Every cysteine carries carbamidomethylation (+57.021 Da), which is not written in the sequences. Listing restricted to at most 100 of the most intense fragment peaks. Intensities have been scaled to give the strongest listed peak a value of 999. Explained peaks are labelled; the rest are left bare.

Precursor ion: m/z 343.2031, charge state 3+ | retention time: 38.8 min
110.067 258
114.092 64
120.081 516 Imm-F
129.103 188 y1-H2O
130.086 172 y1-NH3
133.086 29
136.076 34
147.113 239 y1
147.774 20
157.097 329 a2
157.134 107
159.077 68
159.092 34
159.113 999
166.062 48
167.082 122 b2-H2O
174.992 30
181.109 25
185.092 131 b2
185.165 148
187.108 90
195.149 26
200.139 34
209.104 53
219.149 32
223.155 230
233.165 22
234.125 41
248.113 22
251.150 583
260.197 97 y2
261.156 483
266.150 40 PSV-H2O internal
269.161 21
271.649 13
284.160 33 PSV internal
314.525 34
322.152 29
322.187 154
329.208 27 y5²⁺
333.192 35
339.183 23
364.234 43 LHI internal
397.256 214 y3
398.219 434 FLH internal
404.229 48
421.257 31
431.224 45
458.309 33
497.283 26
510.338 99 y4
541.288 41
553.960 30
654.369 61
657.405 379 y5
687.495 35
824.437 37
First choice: SPSVFLHIK (98%)
Modifications: none
Precursor error: +1.2 ppm
Share of listed intensity explained: 42%
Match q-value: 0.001
Source protein: Biotin carboxyl carrier protein of acetyl-CoA carboxylase (accB, S6A4K0)
Residues: 16-24
Order taken from the database: S1-P2, S3-V4

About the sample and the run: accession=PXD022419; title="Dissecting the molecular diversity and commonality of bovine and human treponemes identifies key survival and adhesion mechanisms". Recorded for this sample: organism: Treponema pedis; material: cell pellet. Protease: trypsin. MS/MS acquired on Q Exactive.